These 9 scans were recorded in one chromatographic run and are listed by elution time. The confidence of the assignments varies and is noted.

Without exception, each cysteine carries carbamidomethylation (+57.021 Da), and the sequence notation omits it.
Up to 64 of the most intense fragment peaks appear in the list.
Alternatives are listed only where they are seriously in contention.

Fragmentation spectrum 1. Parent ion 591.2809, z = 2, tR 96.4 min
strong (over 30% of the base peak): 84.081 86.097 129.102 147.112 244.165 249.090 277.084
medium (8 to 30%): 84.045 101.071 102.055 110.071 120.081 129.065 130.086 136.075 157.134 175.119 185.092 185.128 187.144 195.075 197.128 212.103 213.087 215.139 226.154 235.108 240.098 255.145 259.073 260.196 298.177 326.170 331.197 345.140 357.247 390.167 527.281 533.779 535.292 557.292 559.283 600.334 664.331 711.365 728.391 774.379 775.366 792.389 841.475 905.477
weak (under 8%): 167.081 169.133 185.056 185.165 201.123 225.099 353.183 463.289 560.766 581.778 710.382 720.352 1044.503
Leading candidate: M(ox)EIQEM(ox)QLK
How sure: 99%
Competing matches: none in contention
Peaks accounted for: 86.097 immonium L/I | 129.102 y1-18 | 147.112 y1 | 277.084 b2 | 84.081 immonium K-17 | 249.090 a2 | 792.389 y6 | 130.086 y1-17 | 390.167 b3 | 841.475 y7-64 | 84.045 immonium E-18 | 775.366 y6-17 | 728.391 y6-64 | 664.331 y5 | 259.073 b2-18 | 905.477 y7 | 326.170 b3-64 | 101.071 immonium Q | 535.292 y4 | 102.055 immonium E | 260.196 y2 | 600.334 y5-64 | 559.283 prec-64^2 | 213.087 b2-64 | 774.379 y6-18

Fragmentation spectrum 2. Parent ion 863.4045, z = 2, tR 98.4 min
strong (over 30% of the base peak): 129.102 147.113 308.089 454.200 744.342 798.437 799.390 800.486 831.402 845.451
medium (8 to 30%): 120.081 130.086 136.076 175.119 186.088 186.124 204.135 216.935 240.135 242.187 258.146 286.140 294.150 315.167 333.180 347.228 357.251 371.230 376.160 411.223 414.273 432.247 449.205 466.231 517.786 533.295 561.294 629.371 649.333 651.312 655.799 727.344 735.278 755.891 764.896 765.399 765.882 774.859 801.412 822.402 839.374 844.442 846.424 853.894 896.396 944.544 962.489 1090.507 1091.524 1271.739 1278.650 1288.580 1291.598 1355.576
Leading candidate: IKESENGM(ox)M(ox)LEVEGK
How sure: 90%
Competing matches: none in contention
Peaks accounted for: 129.102 y1-18 | 147.113 y1 | 204.135 y2 | 242.187 b2 | 371.230 b3 | 333.180 y3 | 432.247 y4 | 315.167 y3-18 | 130.086 y1-17 | 1355.576 y12 | 561.294 y5 | 186.124 y2-18

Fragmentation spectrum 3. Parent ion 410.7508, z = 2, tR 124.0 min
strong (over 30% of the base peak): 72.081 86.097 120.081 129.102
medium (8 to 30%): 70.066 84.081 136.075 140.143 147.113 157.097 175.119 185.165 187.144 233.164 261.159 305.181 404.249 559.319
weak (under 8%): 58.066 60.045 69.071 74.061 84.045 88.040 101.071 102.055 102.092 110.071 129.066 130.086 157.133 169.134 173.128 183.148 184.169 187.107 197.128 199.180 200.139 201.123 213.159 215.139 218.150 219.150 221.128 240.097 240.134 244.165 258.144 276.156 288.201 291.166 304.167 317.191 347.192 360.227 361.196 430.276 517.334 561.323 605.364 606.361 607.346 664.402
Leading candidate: GVFIVSAK
How sure: 99%
Competing matches: none in contention
Peaks accounted for: 86.097 immonium L/I | 129.102 a2 | 120.081 immonium F | 72.081 immonium V | 233.164 internal FI-28 | 404.249 y4 | 147.113 y1 | 305.181 y3 | 261.159 internal FI | 185.165 internal IV-28 | 84.081 immonium K-17 | 157.097 b2 | 664.402 y6 | 130.086 y1-17 | 517.334 y5 | 218.150 y2 | 201.123 y2-17 | 258.144 internal VSA | 213.159 internal IV | 304.167 b3 | 200.139 y2-18 | 187.107 internal VS | 360.227 internal VFI | 60.045 immonium S | 240.134 internal VSA-18

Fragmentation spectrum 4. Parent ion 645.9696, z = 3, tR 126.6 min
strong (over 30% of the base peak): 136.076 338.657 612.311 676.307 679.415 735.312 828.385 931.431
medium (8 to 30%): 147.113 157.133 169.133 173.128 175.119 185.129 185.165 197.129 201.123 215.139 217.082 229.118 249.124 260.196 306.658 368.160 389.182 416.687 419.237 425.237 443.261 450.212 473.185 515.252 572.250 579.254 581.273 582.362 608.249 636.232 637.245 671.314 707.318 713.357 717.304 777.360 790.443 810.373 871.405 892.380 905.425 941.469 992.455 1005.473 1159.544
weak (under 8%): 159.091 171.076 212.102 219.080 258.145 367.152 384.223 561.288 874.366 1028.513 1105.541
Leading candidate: TM(ox)SHYVPVLDTPEM(ox)QR
How sure: 99%
Competing matches: none in contention
Peaks accounted for: 735.312 b6 | 676.307 y5 | 612.311 y5-64 | 338.657 y5^2 | 931.431 b8 | 136.076 immonium Y | 828.385 y7-64 | 892.380 y7 | 416.687 b7^2 | 777.360 y6 | 169.133 internal VP-28 | 713.357 y6-64 | 175.119 y1 | 707.318 a6 | 579.254 y4 | 941.469 y8-64 | 201.123 internal LD-28 | 671.314 b6-64 | 229.118 internal LD | 197.129 internal VP | 425.237 internal PVLD | 306.658 y5-64^2 | 717.304 b6-18 | 473.185 b4 | 368.160 b6^2 | 450.212 y3 | 217.082 internal DT | 1159.544 b10 | 1005.473 y8 | 389.182 y6^2 | 874.366 y7-18

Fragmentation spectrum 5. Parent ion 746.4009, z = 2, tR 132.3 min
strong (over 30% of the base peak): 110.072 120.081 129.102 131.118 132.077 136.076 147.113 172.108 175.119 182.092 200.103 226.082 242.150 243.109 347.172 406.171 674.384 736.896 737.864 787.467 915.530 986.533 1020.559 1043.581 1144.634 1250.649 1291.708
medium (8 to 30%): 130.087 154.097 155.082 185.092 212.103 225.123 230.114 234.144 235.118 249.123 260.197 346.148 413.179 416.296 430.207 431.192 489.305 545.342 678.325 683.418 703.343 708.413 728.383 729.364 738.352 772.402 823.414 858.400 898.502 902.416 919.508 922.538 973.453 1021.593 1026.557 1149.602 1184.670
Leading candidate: LQTETSTLEQTIK
How sure: 90%
Competing matches: none in contention
Peaks accounted for: 129.102 y1-18 | 242.150 b2 | 1250.649 y11 | 147.113 y1 | 1020.559 y9 | 225.123 b2-17 | 919.508 y8 | 130.087 y1-17 | 1149.602 y10 | 260.197 y2 | 489.305 y4

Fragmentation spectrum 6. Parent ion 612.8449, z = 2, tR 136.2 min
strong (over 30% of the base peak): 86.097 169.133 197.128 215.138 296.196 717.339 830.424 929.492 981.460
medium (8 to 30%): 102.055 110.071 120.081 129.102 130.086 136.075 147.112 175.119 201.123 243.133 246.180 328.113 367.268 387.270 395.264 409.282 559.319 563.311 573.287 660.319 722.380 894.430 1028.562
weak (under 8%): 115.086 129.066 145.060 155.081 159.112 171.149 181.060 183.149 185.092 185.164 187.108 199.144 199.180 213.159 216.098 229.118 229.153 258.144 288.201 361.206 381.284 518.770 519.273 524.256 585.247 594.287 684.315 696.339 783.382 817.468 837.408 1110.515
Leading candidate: VPVVLGSPDDVK
How sure: 99%
Competing matches: none in contention
Peaks accounted for: 86.097 immonium L/I | 197.128 b2 | 296.196 b3 | 169.133 a2 | 717.339 y7 | 830.424 y8 | 929.492 y9 | 129.102 y1-18 | 573.287 y5 | 147.112 y1 | 1028.562 y10 | 246.180 y2 | 395.264 b4 | 563.311 y11^2 | 130.086 y1-17 | 367.268 a4 | 660.319 y6 | 409.282 internal PVVL | 328.113 internal PDD | 229.153 y2-17 | 185.164 internal VL-28 | 361.206 y3 | 213.159 internal VL | 145.060 internal GS | 171.149 internal VV-28 | 258.144 internal LGS | 185.092 internal SP | 199.144 internal VV

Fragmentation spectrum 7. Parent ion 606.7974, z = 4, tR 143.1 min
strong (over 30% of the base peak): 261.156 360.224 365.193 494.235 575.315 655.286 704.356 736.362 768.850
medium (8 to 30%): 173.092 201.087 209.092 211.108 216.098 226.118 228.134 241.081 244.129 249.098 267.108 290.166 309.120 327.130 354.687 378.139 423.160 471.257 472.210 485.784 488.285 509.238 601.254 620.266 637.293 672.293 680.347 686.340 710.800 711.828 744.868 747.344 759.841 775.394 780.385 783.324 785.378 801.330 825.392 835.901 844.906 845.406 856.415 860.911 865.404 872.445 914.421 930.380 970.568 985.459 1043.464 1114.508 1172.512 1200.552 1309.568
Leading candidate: VQHELEEAEERADIAESQVNK
How sure: 99%
Competing matches: none in contention
Peaks accounted for: 768.850 b13^2 | 575.315 y5 | 261.156 y2 | 704.356 y6 | 494.235 b4 | 736.362 b6 | 360.224 y3 | 365.193 b3 | 267.108 internal HE | 780.385 y14^2 | 775.394 y7 | 825.392 b14^2 | 216.098 internal SQ | 744.868 y13^2 | 249.098 internal HE-18 | 865.404 b7 | 686.340 y6-18 | 201.087 internal EA | 244.129 y2-17 | 471.257 y4-17 | 680.347 y12^2 | 845.406 y15^2 iso1 | 759.841 b13-18^2 | 488.285 y4 | 860.911 b15^2 | 228.134 b2 | 844.906 y15^2 | 835.901 y15-18^2 | 509.238 internal HELE | 173.092 internal EA-28 | 211.108 b2-17

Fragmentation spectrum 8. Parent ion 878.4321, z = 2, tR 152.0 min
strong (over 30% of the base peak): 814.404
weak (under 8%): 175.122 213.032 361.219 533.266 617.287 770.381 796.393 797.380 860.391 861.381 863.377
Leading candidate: IQQATFDDEGTYLVR
How sure: 60%
Competing matches: other - 40%
Peaks accounted for: 175.122 y1

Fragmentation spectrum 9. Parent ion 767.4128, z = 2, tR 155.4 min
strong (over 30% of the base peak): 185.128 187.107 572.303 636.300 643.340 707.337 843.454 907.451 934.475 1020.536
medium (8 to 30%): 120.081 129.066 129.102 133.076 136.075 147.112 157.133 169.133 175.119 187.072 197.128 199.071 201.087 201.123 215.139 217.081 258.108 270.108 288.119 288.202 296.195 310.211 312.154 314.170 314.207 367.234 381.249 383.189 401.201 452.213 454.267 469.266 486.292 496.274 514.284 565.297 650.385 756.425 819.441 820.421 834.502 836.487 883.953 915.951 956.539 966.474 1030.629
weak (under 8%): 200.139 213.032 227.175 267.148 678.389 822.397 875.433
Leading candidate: LAESLLSIAPSGM(ox)TK
How sure: 99%
Competing matches: none in contention
Peaks accounted for: 636.300 y6 | 707.337 y7 | 907.451 y9 | 572.303 y6-64 | 843.454 y9-64 | 185.128 b2 | 643.340 y7-64 | 1020.536 y10 | 956.539 y10-64 | 383.189 b4-18 | 820.421 y8 | 129.102 y1-18 | 296.195 internal SLL-18 | 157.133 a2 | 401.201 b4 | 496.274 b5-18 | 486.292 a5 | 514.284 b5 | 756.425 y8-64 | 314.170 b3 | 452.213 y4 | 270.108 internal AES-18 | 147.112 y1 | 288.119 internal AES | 314.207 internal SLL

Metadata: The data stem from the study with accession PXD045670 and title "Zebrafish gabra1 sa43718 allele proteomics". The sample analysed here came from Danio rerio. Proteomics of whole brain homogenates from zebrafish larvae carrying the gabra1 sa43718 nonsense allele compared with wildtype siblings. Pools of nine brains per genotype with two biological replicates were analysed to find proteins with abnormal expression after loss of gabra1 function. Recorded for this sample: material: whole brain homogenate. Digestion enzyme: trypsin. Spectrometer: Q Exactive.